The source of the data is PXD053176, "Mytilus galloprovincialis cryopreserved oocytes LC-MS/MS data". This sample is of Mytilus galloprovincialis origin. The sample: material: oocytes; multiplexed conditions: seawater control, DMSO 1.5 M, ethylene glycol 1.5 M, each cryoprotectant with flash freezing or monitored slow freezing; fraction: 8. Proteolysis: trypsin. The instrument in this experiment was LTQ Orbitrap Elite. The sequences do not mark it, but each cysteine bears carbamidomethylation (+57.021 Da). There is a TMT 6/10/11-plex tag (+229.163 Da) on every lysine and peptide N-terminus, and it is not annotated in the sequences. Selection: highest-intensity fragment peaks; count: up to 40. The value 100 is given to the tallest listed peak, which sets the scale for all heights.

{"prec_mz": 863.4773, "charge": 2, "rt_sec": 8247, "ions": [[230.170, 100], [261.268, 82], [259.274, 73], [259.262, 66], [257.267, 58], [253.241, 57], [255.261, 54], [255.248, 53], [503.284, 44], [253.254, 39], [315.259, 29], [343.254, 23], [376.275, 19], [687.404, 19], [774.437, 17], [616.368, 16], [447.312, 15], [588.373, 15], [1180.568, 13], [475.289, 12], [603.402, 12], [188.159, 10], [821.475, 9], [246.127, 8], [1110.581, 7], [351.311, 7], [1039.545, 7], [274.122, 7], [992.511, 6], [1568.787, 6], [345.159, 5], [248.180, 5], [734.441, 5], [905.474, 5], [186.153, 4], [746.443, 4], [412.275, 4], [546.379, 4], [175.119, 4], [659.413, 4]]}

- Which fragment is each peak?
  230.170 whole tag; 315.259 a1; 343.254 b1; 345.159 internal CIA; 376.275 y1; 447.312 y2; 475.289 a2; 503.284 b2; 546.379 y3; 588.373 a3; 603.402 y4; 616.368 b3; 659.413 a4; 687.404 b4; 734.441 y5; 746.443 a5; 774.437 b5; 821.475 y6; 905.474 b6; 992.511 b7; 1039.545 y8; 1110.581 y9; 1180.568 b9

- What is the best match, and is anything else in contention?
  * ICIASMSMGVAK (99%)

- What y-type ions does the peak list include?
  y1, y2, y3, y4, y5, y6, y8 and y9.

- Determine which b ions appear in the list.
  b1, b2, b3, b4, b5, b6, b7 and b9.